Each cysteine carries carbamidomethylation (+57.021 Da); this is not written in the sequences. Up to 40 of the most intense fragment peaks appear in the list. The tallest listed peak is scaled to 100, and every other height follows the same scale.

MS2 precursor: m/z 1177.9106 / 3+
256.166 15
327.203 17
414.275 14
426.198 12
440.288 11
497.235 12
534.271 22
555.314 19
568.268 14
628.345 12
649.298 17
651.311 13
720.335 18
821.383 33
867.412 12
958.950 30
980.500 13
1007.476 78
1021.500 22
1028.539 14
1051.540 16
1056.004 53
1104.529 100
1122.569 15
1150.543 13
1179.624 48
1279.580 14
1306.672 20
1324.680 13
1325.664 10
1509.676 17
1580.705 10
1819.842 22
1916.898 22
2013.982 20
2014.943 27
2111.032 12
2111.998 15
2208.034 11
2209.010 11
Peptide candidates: {"LAAALDPEAQAATTPPPPPAAATEEESLTADMVER": 0.99}
Molecular formula: C151H243N39O56S; Calculated mass: 3530.7087 Da; Matched intensity: 73%; Cleavages seen: 20 of 34; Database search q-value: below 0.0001; Protein match: FrgA protein (frgA, Q1DD83); Location: 150-184; Protein's organism: Myxococcus xanthus; Neutral mass: 3530.710 Da; Residues the ladder does not order: L1-A3, P7-Q10, A12-T14, P19-A21, T23-E24, S27-L28, M32-R35
Annotation: 534.271 y4, 649.298 y5, 720.335 y6, 821.383 y7, 1021.500 y9, 1150.543 y10, 1279.580 y11, 1509.676 y13, 1580.705 y14, 1819.842 y17, 1916.898 y18, 958.950 y18 2+, 1007.476 y19 2+, 1056.004 y20 2+, 2208.034 y21, 1104.529 y21 2+, 256.166 b3, 327.203 b4, 440.288 b5, 555.314 b6, 980.500 b10, 1051.540 b11, 1324.680 b14, 1306.672 b14-H2O, 426.198 internal PEAQ, 497.235 internal PEAQA

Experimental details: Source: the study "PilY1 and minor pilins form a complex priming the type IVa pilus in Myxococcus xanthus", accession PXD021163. organism=Myxococcus xanthus DK 1622. Conditions of this sample: strain: DK1622 derivative. Proteins were proteolysed with trypsin. Instrument of acquisition: Q Exactive.